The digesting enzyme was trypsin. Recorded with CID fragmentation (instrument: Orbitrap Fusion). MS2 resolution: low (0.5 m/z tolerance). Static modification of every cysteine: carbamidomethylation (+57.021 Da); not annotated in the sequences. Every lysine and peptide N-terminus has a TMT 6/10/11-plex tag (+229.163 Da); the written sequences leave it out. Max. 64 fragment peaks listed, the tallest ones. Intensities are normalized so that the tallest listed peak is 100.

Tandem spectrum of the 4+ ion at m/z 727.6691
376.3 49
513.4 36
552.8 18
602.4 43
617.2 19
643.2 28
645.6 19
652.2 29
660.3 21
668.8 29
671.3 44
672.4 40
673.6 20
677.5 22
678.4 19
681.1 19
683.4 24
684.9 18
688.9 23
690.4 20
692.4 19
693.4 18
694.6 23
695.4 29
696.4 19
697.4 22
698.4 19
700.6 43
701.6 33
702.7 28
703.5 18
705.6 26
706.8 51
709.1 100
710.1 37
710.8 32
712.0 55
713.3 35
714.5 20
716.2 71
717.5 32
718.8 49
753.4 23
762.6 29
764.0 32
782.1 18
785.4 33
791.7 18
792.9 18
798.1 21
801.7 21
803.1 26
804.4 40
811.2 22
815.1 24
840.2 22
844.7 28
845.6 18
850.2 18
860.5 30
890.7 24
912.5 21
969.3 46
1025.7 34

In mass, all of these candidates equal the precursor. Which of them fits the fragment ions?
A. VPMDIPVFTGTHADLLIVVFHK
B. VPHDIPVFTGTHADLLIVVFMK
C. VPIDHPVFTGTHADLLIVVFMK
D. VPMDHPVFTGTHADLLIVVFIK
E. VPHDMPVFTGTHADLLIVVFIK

A, namely VPMDIPVFTGTHADLLIVVFHK. Matching b and y ions: 17 for A, 12 for B, 10 for C, 8 for D and 9 for E.

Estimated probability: 99%
Peak labels: y1 376.3, y2 513.4, y3 660.3, y13++ 840.2, y14++ 890.7, y21+++ 860.5, b5 785.4, b11++ 694.6, b15++ 912.5, b16++ 969.3, b17++ 1025.7